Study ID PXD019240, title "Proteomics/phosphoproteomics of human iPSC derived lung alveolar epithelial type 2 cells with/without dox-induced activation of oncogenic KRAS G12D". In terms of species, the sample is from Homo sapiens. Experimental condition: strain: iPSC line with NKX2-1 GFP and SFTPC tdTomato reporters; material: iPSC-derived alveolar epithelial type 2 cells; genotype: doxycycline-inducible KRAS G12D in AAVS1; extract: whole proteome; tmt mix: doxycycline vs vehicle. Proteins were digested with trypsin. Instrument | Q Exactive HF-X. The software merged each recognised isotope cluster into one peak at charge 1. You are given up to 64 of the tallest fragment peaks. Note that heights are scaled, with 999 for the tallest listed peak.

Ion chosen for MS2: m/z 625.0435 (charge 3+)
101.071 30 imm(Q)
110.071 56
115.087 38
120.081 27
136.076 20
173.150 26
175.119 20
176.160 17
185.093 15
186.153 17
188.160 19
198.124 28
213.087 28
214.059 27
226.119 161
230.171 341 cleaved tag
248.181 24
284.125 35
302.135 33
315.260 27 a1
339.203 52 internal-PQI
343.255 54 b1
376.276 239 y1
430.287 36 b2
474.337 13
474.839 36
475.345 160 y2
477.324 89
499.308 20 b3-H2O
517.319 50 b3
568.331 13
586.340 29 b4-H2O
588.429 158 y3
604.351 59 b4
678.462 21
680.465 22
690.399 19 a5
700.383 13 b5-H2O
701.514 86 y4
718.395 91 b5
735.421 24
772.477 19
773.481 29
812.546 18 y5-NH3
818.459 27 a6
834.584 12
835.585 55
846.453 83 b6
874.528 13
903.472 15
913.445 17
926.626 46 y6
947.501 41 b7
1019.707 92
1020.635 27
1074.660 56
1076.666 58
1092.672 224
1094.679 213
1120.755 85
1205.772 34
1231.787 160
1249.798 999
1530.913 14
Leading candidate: (+229.16)-ISSSNQTPQILVK(+229.16)
Confidence: 0.99
Modifications: a TMT 6/10/11-plex tag on the N-terminus and a TMT 6/10/11-plex tag on K13 | Monoisotopic mass: 1872.1086 Da | Error: +0.0 ppm | Matched intensity: 36% | Bond coverage: 11 of 12 | Protein: A-kinase anchor protein 9 (AKAP9, Q99996) | Protein positions: 2788-2800 | Organism: Homo sapiens | Observed mass: 1872.109 Da